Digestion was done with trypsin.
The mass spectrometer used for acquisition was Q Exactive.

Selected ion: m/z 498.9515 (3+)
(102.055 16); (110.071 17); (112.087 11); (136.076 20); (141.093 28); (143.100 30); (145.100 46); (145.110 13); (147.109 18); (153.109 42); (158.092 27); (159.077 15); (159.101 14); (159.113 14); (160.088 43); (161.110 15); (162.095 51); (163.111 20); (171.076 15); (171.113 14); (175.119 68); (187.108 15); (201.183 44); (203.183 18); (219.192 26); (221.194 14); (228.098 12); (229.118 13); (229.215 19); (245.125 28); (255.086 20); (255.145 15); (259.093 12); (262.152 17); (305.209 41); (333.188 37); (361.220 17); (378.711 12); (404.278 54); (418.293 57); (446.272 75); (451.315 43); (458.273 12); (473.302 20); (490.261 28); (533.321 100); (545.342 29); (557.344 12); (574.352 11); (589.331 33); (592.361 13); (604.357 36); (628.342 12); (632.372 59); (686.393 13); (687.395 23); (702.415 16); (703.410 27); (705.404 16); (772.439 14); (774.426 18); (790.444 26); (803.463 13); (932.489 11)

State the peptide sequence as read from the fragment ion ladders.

The precursor ion at m/z 498.9515 carries charge 3+, so its neutral mass is 1493.833 Da.

Start at 19.018 (water plus a proton) and follow the y series from the C-terminus:
y1 175.119: +156.101 = R
y2 262.152: +87.033 = S
y3 333.188: +71.036 = A
y4 446.272: +113.084 = L/I
y5 545.342: +99.070 = V
y6 632.372: +87.030 = S
y7 703.410: +71.038 = A
y8 790.444: +87.034 = S
From the last y ion to the whole peptide (MH+): 704.40 = a stretch of undetermined residues

In the b series, reading runs from the N-terminus and begins at a proton (1.007):
b1 418.293: +417.286 = L/I with the terminal +304.21
b2 533.321: +115.028 = D
b3 604.357: +71.036 = A
b4 705.404: +101.047 = T

This spectrum was matched to [iTRAQ8plex]-IDATSASVLASR, which has a computed mass of 1493.836 Da. The mass differences alone cannot distinguish L from I.

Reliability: almost certain
Assigned peaks: 112.087 -> immonium R-NH3 | 158.092 -> y1-NH3+ | 159.077 -> internal-SA | 159.113 -> internal-SV-CO | 175.119 -> y1+ | 187.108 -> internal-SV | 245.125 -> y2-NH3+ | 262.152 -> y2+ | 333.188 -> y3+ | 418.293 -> b1+ | 446.272 -> y4+ | 533.321 -> b2+ | 545.342 -> y5+ | 604.357 -> b3+ | 632.372 -> y6+ | 686.393 -> y7-NH3+ | 687.395 -> b4-H2O+ | 703.410 -> y7+ | 705.404 -> b4+ | 772.439 -> y8-H2O+ | 774.426 -> b5-H2O+ | 790.444 -> y8+ | 932.489 -> b7-H2O+